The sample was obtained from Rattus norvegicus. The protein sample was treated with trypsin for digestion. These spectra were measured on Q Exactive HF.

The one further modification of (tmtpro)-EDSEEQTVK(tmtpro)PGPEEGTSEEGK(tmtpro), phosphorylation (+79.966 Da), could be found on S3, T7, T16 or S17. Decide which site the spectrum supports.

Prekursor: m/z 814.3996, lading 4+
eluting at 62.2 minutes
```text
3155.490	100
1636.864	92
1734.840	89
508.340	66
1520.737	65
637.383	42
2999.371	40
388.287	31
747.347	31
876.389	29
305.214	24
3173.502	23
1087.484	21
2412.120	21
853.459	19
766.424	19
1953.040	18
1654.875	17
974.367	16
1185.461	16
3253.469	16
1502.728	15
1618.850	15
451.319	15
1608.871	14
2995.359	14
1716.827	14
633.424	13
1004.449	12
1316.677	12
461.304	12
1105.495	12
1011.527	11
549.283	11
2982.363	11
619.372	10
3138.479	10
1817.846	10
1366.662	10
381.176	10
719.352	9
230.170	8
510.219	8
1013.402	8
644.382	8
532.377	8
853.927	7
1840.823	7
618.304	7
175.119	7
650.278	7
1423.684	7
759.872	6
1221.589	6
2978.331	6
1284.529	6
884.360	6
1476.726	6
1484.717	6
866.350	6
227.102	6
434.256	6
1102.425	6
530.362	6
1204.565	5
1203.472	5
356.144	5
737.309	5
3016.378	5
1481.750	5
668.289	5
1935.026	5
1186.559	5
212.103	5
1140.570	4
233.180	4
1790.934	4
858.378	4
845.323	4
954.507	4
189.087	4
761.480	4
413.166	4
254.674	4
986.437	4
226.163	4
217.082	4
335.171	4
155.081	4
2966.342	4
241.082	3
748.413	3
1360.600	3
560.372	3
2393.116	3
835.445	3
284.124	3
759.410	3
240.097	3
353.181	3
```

There is a fit between b4 at 845.323, b5 at 974.367 and b6 at 1102.425 and S3, and none between b4 at 845.323, b5 at 974.367 and b6 at 1102.425 and T7. Looking at y12 at 1520.737, b9 at 1734.840 and y13 at 1953.040, the match is with S3, not with T16. The assignment to S3 agrees with y5 at 853.459, y12 at 1520.737 and b9 at 1734.840, while the assignment to S17 does not. The residue carrying it is S3: (tmtpro)-EDS(ph)EEQTVK(tmtpro)PGPEEGTSEEGK(tmtpro).

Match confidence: high
Peak labels:
1636.864	b9-H3PO4
1734.840	b9
508.340	y2
1520.737	y12
637.383	y3
747.347	b4-H3PO4
876.389	b5-H3PO4
305.214	tag ion
853.459	y5
766.424	y4
1953.040	y13
974.367	b5
1185.461	b7-H2O
1502.728	y12-H2O
451.319	y1
1716.827	b9-H2O
633.424	internal TVK(tmtpro)
1004.449	b6-H3PO4
1105.495	b7-H3PO4
1011.527	y7
549.283	b2
619.372	y3-H2O
1366.662	y10
381.176	internal PGPE
510.219	internal PGPEE
532.377	internal VK(tmtpro)
618.304	b3-H3PO4
1423.684	y11
1284.529	b8-H2O
227.102	internal PE
434.256	b1
1102.425	b6
530.362	internal K(tmtpro)P
1204.565	b8-H3PO4
1203.472	b7
356.144	internal PEE
1935.026	y13-H2O
1140.570	y8
1790.934	b11-H3PO4
845.323	b4
954.507	y6
189.087	internal TS
761.480	internal QTVK(tmtpro)
413.166	internal GPEE
254.674	y2 2+
226.163	y1 2+
217.082	internal SE
155.081	internal PG
748.413	y4-H2O
835.445	y5-H2O
284.124	internal GPE